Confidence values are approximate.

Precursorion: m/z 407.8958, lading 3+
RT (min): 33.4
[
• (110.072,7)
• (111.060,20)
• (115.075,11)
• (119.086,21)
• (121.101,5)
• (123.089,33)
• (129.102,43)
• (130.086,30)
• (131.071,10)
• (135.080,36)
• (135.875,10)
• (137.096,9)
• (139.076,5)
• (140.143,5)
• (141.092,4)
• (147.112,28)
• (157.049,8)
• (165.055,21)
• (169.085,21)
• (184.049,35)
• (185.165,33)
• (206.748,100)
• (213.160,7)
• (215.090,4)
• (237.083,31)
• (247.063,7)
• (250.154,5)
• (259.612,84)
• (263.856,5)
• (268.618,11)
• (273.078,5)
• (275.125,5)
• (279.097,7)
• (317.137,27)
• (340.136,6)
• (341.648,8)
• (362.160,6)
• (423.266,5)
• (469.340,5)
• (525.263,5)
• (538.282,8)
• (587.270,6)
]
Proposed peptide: LVDDLKDYIK
Assignment confidence: 0.90
Also possible: -
Modifications: none | Theoretical neutral mass: 1220.6653 Da | Mass error: +0.3 ppm | Share of listed intensity explained: 21% | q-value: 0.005 | Protein match: Acetate--CoA ligase [ADP-forming] II subunit beta (acdBII, Q8TZY8) | Taxon: Pyrococcus furiosus
Peak labels:
[
• (110.072,7) <unknown>
• (111.060,20) <unknown>
• (115.075,11) <unknown>
• (119.086,21) <unknown>
• (121.101,5) <unknown>
• (123.089,33) <unknown>
• (129.102,43) <y(1)-H2O>
• (130.086,30) <y(1)-NH3>
• (131.071,10) <unknown>
• (135.080,36) <unknown>
• (135.875,10) <unknown>
• (137.096,9) <unknown>
• (139.076,5) <unknown>
• (140.143,5) <unknown>
• (141.092,4) <unknown>
• (147.112,28) <y(1)>
• (157.049,8) <unknown>
• (165.055,21) <unknown>
• (169.085,21) <unknown>
• (184.049,35) <unknown>
• (185.165,33) <a(2)>
• (206.748,100) <unknown>
• (213.160,7) <b(2)>
• (215.090,4) <unknown>
• (237.083,31) <unknown>
• (247.063,7) <unknown>
• (250.154,5) <unknown>
• (259.612,84) <unknown>
• (263.856,5) <unknown>
• (268.618,11) <unknown>
• (273.078,5) <unknown>
• (275.125,5) <unknown>
• (279.097,7) <unknown>
• (317.137,27) <unknown>
• (340.136,6) <unknown>
• (341.648,8) <unknown>
• (362.160,6) <unknown>
• (423.266,5) <y(3)>
• (469.340,5) <unknown>
• (525.263,5) <unknown>
• (538.282,8) <y(4)>
• (587.270,6) <unknown>
]

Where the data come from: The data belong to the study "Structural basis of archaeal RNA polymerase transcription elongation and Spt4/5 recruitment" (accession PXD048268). This one is from Pyrococcus furiosus. The sample: strain: HisOnly; material: His-tag affinity eluate from cell lysate; genotype: plasmid expressing 6xHis-tag only; treatment: pulldown bait: His-tag only (control); time: 12 hours growth; medium: half-strength SME with yeast extract, peptone, pyruvate; setting: 95 °C, anaerobic. Proteolysis: trypsin. The peptides were measured on Q Exactive HF.